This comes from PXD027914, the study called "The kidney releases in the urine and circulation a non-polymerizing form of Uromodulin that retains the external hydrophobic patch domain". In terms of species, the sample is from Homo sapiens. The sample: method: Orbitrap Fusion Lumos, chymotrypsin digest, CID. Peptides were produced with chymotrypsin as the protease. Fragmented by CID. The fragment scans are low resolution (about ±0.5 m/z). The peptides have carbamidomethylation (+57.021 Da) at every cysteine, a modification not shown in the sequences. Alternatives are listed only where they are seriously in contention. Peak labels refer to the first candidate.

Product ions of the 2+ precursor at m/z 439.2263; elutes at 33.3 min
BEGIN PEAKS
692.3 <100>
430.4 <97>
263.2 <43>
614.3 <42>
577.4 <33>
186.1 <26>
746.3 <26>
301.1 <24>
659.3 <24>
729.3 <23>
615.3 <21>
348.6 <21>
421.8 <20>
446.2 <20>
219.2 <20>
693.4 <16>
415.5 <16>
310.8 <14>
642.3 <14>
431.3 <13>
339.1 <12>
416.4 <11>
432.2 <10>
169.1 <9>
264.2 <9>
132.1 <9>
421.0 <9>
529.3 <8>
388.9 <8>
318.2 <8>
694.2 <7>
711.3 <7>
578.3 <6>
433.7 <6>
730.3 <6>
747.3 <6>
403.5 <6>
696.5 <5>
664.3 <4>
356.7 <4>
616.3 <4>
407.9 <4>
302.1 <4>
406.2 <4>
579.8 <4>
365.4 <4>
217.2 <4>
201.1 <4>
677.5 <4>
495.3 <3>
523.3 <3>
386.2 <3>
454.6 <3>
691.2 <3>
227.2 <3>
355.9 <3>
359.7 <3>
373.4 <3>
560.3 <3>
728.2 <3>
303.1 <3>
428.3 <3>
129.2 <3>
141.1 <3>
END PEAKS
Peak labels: 132.1 y1, 219.2 y2, 318.2 y3, 446.2 y4, 577.4 y5, 692.3 y6, 186.1 b2, 301.1 b3, 432.2 b4, 659.3 b6, 746.3 b7, 201.1 y2-H2O, 428.3 y4-H2O, 169.1 b2-NH3, 642.3 b6-NH3, 729.3 b7-NH3, 430.4 precursor-H2O^2, 578.3 y5 iso1, 693.4 y6 iso1, 730.3 b7-NH3 iso1, 747.3 b7 iso1
Potential peptides:
- ANDMKVSL (0.99)
Modifications: none
Molecular formula: C36H64N10O13S
Source protein: Uromodulin (UMOD, P07911)
Species: Homo sapiens
Specificity: one end was not made by the enzyme
Residues whose order the peaks leave open: A1-N2